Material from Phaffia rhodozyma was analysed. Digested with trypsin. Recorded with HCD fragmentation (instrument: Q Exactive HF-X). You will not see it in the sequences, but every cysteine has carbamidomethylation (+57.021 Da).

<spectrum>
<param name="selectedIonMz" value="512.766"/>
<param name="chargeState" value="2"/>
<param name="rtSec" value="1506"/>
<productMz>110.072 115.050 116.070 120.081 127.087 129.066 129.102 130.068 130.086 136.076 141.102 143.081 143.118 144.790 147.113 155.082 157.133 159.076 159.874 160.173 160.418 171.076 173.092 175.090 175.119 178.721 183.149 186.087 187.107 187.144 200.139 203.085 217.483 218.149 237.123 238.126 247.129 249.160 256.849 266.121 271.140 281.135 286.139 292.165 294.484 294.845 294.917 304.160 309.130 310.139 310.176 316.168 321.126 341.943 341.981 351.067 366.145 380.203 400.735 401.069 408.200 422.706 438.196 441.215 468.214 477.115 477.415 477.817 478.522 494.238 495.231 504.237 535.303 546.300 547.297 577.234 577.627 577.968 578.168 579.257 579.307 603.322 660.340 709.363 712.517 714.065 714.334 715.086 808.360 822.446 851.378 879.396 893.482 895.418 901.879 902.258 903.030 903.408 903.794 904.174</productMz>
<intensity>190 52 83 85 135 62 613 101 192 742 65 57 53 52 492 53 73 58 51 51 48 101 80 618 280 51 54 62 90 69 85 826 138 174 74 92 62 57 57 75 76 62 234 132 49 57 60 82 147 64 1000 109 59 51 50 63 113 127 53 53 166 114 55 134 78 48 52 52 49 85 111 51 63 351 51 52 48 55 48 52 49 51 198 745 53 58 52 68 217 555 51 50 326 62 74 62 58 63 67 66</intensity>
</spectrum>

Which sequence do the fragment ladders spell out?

Given a precursor m/z of 512.766 and a charge of 2+, the neutral mass equals 1023.517 Da.

The y ladder begins at 19.018 (water plus a proton) and is read from the C-terminus:
y1 175.119: +156.101 = R
y2 304.160: +129.041 = E
y(n) 546.300: +242.140 = perhaps E + L/I, or K + N (order unknown)
y(n) 709.363: +163.063 = Y
y(n) 822.446: +113.083 = L/I
y(n) 893.482: +71.036 = A
Subtract the last y ion from the whole peptide (MH+): 131.04 = M

b series read N-terminus first; origin at a proton (1.007):
b2 203.085: +202.078 = perhaps A + M, or D + S, or T + T (order unknown)
b3 316.168: +113.083 = L/I

Result: MALY[242.140]ER, incomplete where a mass is shown. Mass does not tell L from I, so L stands for either.

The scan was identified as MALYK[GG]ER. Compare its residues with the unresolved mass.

The gap of 242.140 is K[GG], calculated 242.138.
Whole peptide: calculated 1023.517 Da, measured 1023.517.

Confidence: 0.99
Labelled peaks:
- y1, 175.119
- y2, 304.160
- y3, 546.300
- y4, 709.363
- y5, 822.446
- y6, 893.482
- b2, 203.085
- b3, 316.168
- a2, 175.090
- imm. Y, 136.076